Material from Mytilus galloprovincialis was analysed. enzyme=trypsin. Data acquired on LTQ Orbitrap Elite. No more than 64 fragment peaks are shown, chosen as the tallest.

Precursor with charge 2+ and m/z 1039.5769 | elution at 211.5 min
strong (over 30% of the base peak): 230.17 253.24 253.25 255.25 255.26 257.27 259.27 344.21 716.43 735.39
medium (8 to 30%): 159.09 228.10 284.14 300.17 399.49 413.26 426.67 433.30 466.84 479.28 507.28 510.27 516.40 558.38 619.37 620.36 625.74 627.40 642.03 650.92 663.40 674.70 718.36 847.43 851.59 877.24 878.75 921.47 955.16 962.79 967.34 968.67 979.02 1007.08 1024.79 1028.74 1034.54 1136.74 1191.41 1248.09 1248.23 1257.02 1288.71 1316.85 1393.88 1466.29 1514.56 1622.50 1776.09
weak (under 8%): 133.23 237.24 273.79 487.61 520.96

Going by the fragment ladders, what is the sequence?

The 2+ precursor at m/z 1039.5769 corresponds to a neutral mass of 2077.139 Da.

y ions, from the C-terminus, starting at water plus a proton (19.018):
y2 433.30: +414.28 = maybe G + K(+229.16); order not shown
y3 619.37: +186.07 = W
y4 716.43: +97.06 = P
Beyond the last y ion, up to the whole peptide (MH+): 1361.72 = an unresolved gap

Reading from the N-terminal end, the b series starts at a proton (1.007):
b1 344.21: +343.20 = N with the terminal +229.16
b2 507.28: +163.07 = Y
b3 620.36: +113.08 = L/I
b4 735.39: +115.03 = D
b5 921.47: +186.08 = W
b6 1034.54: +113.07 = L/I

Across the two ladders, b 1034.54 to the complement of y 716.43: 328.18 = an unresolved gap

These singly charged ions give only part of the sequence: (tmt)-NYLDWL[gap 328.18]PW[gap 414.28]. L = Leu or Ile.

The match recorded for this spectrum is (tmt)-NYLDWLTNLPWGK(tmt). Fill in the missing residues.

328.18 Da is TNL, whose residues add up to 328.175.
414.28 Da is GK(tmt), whose residues add up to 414.279.
The peptide's calculated mass is 2077.140 Da.

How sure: 99%
Matched peaks:
Imm-W	159.09
whole tag	230.17
b1	344.21
y2	433.30
a2	479.28
b2	507.28
y3	619.37
b3	620.36
y4	716.43
b4-NH3	718.36
b4	735.39
b5	921.47
b6	1034.54